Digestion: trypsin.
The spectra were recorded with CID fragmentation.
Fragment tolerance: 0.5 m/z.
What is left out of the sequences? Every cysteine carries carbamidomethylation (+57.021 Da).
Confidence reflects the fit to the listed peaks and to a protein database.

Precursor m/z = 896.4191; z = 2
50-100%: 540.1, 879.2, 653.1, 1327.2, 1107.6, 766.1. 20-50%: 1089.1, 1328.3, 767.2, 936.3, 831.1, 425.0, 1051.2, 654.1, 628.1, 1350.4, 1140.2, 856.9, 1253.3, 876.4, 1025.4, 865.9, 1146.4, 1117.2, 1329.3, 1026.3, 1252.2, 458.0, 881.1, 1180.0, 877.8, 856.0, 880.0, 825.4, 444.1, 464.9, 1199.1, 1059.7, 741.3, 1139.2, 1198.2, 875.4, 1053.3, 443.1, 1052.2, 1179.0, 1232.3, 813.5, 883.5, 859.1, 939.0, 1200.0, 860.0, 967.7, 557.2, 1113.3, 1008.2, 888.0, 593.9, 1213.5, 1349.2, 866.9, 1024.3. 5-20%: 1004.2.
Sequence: SM[+15.9949]MVEFDGLLLDYSR, toss-up, 55% / SMM[+15.9949]VEFDGLLLDYSR, long shot, 35% / SM[+15.9949]MVEFDGILIDYSR, long shot, 10%
Peak identities (best match):
  425.0 y3
  464.9 b4
  540.1 y4
  593.9 b5
  653.1 y5
  654.1 y5+i
  766.1 y6
  856.0 b7
  879.2 y7
  880.0 y7+i
  888.0 precursor-NH3²⁺
  936.3 y8
  1008.2 b9-H2O
  1051.2 y9
  1052.2 y9+i
  1139.2 b10
  1198.2 y10
  1252.2 b11
  1327.2 y11
  1328.3 y11+i
  1349.2 b12-H2O